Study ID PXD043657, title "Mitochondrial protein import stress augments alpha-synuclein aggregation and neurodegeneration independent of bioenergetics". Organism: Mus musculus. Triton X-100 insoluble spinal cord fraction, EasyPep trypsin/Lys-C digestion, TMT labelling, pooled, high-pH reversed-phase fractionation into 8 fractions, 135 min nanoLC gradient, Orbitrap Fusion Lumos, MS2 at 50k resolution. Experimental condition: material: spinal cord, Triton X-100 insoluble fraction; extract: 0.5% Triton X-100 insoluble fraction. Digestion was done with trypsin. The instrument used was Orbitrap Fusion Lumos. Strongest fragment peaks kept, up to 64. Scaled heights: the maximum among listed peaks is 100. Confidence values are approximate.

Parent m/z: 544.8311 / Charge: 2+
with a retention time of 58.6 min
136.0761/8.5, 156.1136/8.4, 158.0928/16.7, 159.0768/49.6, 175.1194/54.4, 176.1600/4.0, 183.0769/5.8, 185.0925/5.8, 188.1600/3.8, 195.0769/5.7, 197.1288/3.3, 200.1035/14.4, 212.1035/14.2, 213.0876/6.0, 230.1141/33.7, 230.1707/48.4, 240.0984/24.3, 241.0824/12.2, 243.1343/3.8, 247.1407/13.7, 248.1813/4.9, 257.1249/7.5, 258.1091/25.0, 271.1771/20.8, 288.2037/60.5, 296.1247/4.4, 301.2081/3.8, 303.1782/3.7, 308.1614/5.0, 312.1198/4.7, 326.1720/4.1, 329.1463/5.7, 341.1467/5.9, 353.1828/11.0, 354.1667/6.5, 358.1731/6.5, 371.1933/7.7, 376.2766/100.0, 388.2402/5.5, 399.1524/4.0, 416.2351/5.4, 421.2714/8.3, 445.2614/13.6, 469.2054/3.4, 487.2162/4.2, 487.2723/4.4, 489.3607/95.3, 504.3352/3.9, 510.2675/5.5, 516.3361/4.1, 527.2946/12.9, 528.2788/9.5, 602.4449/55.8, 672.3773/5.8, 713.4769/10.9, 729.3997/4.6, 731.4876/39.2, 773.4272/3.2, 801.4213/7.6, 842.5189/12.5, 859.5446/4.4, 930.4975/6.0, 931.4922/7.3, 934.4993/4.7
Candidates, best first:
1. TGAQELLK(+229.16) 0.99
PTMs: a TMT 6/10/11-plex tag on K8 | Elemental formula: C45[13C]4H86N11[15N]O15 | Monoisotopic mass: 1087.6440 Da | Matched intensity: 61% | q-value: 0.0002 | Protein: Gelsolin (Gsn, P13020)
Fragment assignments: 159.0768 = b2, 200.1035 = internal AQ, 212.1035 = b3-H2O, 230.1141 = b3, 230.1707 = tag ion, 240.0984 = internal QE-H2O, 243.1343 = internal EL, 257.1249 = internal GAQ, 258.1091 = internal QE, 329.1463 = internal AQE, 341.1467 = b4-NH3, 353.1828 = internal QEL-H2O, 358.1731 = b4, 371.1933 = internal QEL, 376.2766 = y1, 421.2714 = y5-H2O 2+, 469.2054 = b5-H2O, 487.2162 = b5, 489.3607 = y2, 602.4449 = y3, 713.4769 = y4-H2O, 731.4876 = y4, 842.5189 = y5-NH3, 859.5446 = y5